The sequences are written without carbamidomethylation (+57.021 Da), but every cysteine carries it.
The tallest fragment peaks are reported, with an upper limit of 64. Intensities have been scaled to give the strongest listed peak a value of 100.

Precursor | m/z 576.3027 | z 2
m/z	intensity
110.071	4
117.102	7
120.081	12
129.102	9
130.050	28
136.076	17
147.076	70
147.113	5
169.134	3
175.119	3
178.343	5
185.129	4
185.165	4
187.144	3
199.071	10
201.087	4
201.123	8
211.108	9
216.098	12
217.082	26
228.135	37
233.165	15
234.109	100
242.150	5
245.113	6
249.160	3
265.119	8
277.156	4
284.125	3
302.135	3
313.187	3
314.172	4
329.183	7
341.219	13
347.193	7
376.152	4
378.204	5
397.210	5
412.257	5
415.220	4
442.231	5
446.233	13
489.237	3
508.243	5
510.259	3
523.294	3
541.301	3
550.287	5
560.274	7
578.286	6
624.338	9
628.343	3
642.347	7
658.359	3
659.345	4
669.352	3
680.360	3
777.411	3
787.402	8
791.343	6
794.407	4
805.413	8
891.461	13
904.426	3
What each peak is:
* 234.109 = y2
* 147.076 = y1
* 228.135 = b2
* 130.050 = y1-NH3
* 217.082 = y2-NH3
* 136.076 = imm(Y)
* 341.219 = b3
* 216.098 = y2-H2O
* 211.108 = b2-NH3
* 624.338 = b6-H2O
* 787.402 = b7-H2O
* 805.413 = b7
* 265.119 = int TY
* 201.123 = int LS
* 329.183 = y3-H2O
* 642.347 = b6
* 347.193 = y3
* 378.204 = int TYL
* 412.257 = b4
* 442.231 = int QLAE
* 242.150 = int QL
* 314.172 = int LAE
* 277.156 = int YL
* 201.087 = int AE
* 415.220 = int LAET
* 185.129 = int LA
* 249.160 = int YL-CO
* 541.301 = b5
* 777.411 = a7
* 284.125 = int AET-H2O
* 313.187 = int QLA
* 523.294 = b5-H2O
* 302.135 = int AET
* 510.259 = y4
Call: VQLAETYLSQ
Assignment confidence: 99%
Modified residues: none
Chemical formula: C51H82N12O18
Matched intensity: 71%
Cleavages seen: 8 of 9
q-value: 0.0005
Neutral mass: 1150.591 Da
Cleavage: one end was not made by the enzyme
Stretches of unproven order: V1-Q2

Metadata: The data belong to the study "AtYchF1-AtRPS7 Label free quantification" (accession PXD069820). Biological source: Arabidopsis thaliana. The enzyme used for digestion was trypsin. Tandem mass spectra were obtained on Orbitrap Fusion Lumos by means of HCD fragmentation.